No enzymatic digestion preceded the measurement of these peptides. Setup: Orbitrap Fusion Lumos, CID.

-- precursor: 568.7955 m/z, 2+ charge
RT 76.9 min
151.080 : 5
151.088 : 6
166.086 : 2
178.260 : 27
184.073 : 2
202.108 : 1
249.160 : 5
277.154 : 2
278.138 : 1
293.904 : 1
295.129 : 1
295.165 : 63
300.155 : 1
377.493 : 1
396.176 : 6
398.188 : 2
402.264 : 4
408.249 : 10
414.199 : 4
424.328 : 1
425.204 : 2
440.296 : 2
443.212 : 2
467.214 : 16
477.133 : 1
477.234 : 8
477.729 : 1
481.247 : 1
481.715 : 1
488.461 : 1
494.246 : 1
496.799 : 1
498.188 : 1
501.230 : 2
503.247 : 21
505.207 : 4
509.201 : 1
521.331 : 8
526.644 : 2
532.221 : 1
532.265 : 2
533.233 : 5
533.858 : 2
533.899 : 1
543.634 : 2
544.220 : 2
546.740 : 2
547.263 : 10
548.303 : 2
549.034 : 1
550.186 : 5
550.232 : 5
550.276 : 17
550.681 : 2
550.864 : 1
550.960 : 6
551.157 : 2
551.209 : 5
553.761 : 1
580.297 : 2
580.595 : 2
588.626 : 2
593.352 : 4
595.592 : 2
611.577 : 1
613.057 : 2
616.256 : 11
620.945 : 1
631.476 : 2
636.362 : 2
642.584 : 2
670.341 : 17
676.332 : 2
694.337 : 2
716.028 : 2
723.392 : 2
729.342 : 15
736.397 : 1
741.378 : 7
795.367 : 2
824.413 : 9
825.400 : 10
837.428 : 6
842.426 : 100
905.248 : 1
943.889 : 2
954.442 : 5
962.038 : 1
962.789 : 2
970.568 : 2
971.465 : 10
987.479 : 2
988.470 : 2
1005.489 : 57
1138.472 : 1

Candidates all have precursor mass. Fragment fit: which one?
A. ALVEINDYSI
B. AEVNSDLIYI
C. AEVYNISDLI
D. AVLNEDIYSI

Best fit: B

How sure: 99%
Peak labels:
277.15 → y2-H2O
295.17 → y2
300.16 → b3
408.25 → y3
414.20 → b4
501.23 → b5
521.33 → y4
616.26 → b6
636.36 → y5
723.39 → y6
729.34 → b7
824.41 → b8-H2O
825.40 → b8-NH3
837.43 → y7
842.43 → b8
987.48 → b9-H2O
988.47 → b9-NH3
1005.49 → b9